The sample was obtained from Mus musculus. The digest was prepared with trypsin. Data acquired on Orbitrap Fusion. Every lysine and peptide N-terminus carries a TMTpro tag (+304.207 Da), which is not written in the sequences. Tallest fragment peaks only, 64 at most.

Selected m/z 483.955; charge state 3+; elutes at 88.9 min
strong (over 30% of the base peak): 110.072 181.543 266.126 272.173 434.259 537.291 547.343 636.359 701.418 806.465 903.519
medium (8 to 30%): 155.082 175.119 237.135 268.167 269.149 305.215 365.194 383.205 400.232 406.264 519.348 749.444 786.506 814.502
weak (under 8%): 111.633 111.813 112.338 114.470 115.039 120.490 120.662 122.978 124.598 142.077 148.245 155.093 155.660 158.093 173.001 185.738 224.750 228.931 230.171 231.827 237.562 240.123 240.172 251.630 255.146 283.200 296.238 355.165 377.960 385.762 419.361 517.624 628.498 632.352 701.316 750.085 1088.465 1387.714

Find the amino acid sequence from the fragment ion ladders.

Precursor m/z 483.955 at 3+ works out to 1448.843 Da neutral mass.

y ions in order from the C-terminus, measured from water plus a proton (19.018):
y1 175.119: +156.101 = R
y2 272.173: +97.054 = P
y3 400.232: +128.059 = Q
y4 537.291: +137.059 = H
y5 636.359: +99.068 = V
y6 749.444: +113.085 = L/I
y7 806.465: +57.021 = G
y8 903.519: +97.054 = P
MH+ exceeds the last y ion by 546.33, corresponding to possibly E + L/I, after taking off the terminal +304.21

b-ion ladder, read starting at the N-terminus, from a single proton (1.007):
b1 434.259: +433.252 = E with the terminal +304.21
b2 547.343: +113.084 = L/I
b4 701.418: +154.075 = possibly G + P
b5 814.502: +113.084 = L/I

The peptide assignment is EIPGLVHQPR, for which the calculated mass is 1448.842 Da. Caveat: nothing in these steps tells L from I.

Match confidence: very high
Fragment annotation: y1 at 175.119, y2 at 272.173, y3 at 400.232, y4 at 537.291, y4++ at 269.149, y5 at 636.359, y6 at 749.444, y7 at 806.465, y8 at 903.519, b1 at 434.259, b2 at 547.343, b4 at 701.418, b5 at 814.502, y1-NH3 at 158.093, y2-NH3 at 255.146, y3-NH3 at 383.205, a1 at 406.264, a2 at 519.348, a5 at 786.506, internal-PG at 155.082, internal-VH at 237.135, internal-HQ at 266.126, internal-IPG at 268.167, internal-VHQ at 365.194, internal-PGLVHQ at 632.352, imm H at 110.072, whole tag at 305.215